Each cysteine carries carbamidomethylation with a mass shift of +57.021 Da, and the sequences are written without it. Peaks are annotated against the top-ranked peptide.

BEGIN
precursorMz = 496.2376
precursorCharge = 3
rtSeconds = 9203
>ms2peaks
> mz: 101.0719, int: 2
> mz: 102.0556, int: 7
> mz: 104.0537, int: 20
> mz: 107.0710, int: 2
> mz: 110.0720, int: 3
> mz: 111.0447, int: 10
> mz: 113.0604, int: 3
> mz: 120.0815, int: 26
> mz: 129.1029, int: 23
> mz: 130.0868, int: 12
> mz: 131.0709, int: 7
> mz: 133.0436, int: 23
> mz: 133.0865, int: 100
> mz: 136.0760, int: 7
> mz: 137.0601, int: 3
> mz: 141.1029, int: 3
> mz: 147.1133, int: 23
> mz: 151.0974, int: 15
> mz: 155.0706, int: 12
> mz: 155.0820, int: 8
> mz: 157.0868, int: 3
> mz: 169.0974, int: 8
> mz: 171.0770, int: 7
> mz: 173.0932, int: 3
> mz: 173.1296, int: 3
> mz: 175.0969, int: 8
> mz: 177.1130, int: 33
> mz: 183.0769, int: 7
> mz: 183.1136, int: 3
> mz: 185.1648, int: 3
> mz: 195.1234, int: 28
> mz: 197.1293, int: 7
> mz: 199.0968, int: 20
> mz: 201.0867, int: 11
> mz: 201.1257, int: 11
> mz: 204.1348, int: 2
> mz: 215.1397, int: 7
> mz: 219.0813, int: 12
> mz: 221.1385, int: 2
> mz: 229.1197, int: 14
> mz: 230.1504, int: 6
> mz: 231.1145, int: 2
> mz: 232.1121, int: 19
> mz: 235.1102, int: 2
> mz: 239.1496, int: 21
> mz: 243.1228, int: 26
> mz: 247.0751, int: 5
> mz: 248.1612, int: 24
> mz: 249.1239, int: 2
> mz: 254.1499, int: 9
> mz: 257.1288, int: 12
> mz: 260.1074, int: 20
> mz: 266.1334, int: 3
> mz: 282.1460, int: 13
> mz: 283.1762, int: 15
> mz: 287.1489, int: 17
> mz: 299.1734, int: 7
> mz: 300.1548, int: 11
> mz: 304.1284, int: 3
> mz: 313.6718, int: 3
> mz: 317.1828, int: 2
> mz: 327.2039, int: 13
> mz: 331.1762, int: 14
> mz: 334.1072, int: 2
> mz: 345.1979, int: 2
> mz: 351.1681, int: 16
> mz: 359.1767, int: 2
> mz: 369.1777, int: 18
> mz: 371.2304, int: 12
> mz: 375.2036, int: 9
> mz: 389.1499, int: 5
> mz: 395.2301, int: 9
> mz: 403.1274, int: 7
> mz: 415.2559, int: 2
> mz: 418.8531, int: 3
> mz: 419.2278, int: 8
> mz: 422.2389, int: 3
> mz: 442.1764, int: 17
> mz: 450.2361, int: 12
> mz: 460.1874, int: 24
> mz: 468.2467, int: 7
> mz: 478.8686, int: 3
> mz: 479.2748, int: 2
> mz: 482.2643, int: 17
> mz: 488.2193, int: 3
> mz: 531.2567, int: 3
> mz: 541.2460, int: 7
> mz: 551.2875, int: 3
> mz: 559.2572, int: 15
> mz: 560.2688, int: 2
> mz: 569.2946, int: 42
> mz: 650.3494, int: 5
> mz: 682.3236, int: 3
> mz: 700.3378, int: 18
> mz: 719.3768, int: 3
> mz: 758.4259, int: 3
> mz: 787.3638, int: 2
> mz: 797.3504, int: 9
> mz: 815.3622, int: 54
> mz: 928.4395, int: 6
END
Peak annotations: [(102.0556, "a1"), (104.0537, "immonium M"), (120.0815, "immonium F"), (129.1029, "y1-H2O"), (130.0868, "y1-NH3"), (133.0436, "immonium C(cam)"), (147.1133, "y1"), (173.0932, "a2"), (183.0769, "b2-H2O"), (201.0867, "b2"), (230.1504, "y2-H2O"), (248.1612, "y2"), (282.1460, "b3-H2O"), (300.1548, "b3"), (334.1072, "internal-DMS"), (359.1767, "internal-VCV"), (395.2301, "y3"), (442.1764, "b4-H2O"), (460.1874, "b4"), (482.2643, "y4"), (488.2193, "internal-CVID"), (541.2460, "b5-H2O"), (551.2875, "y5-H2O"), (559.2572, "b5"), (569.2946, "y5"), (682.3236, "y6-H2O"), (700.3378, "y6"), (787.3638, "b7"), (797.3504, "y7-H2O"), (815.3622, "y7"), (928.4395, "y8")]
Possible sequences: {"EAVCVIDMSSFTK": 0.99}
Modifications: only the fixed ones
Backbone bonds with an ion: 11 of 12
Observed mass: 1485.691 Da
Order not fixed by the main ion series: E1-A2

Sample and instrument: Organism(s): Homo sapiens. Recorded for this sample: material: colorectal tissue, microdissected cells (FFPE); clinical group: adenoma. The sample was digested using trypsin. Fragmentation | HCD.